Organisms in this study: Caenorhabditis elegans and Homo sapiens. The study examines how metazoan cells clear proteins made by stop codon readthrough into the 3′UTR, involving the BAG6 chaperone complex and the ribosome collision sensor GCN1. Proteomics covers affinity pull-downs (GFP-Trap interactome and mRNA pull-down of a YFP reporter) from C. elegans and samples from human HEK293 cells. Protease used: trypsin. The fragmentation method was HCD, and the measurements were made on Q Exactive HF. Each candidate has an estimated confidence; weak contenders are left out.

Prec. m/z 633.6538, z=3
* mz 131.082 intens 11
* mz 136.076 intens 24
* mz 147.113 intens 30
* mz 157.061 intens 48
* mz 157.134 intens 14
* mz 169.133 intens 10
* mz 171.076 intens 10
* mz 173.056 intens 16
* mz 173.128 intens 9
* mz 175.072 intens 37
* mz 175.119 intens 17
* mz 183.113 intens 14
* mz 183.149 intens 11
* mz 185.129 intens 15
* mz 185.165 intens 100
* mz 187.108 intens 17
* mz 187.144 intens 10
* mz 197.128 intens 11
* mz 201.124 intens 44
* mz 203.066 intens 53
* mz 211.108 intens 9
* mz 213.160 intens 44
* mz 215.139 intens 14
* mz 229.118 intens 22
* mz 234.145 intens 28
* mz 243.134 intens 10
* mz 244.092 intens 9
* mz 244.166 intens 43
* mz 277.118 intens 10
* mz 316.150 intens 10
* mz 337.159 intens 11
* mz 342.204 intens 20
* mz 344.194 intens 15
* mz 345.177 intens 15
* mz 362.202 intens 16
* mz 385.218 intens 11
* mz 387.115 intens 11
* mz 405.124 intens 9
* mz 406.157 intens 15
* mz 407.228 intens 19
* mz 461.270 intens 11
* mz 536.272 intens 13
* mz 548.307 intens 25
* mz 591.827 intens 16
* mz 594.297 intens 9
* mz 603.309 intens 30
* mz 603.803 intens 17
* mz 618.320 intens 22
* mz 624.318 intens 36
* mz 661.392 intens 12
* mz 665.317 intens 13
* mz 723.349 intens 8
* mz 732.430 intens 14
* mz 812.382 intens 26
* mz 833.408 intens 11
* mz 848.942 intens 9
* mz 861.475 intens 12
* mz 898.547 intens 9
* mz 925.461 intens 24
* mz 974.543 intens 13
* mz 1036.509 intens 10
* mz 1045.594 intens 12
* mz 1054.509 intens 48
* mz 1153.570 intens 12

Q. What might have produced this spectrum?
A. SDSDLAQHALEALSVQSK (near certain, 99%)

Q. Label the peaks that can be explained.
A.
203.066	b2+
175.072	a2+
147.113	y1+
234.145	y2+
548.307	y5+
362.202	y3+
591.827	y11++
344.194	y3-H2O+
345.177	y3-NH3+
732.430	y7+
974.543	y9+
1045.594	y10+
661.392	y6+
861.475	y8+
337.159	int AQH
833.408	b16++
461.270	y4+
387.115	b4-H2O+
316.150	int SDL
848.942	y16++
405.124	b4+
Probable co-eluting peptide: LVELFEEYPK, 2+, precursor 633.84. Ions: b2+ 213.160, y2+ 244.166, b3+ 342.204, y3+ 407.228, y4+ 536.272, y5+ 665.317, y6+ 812.382, y7+ 925.461, y8+ 1054.509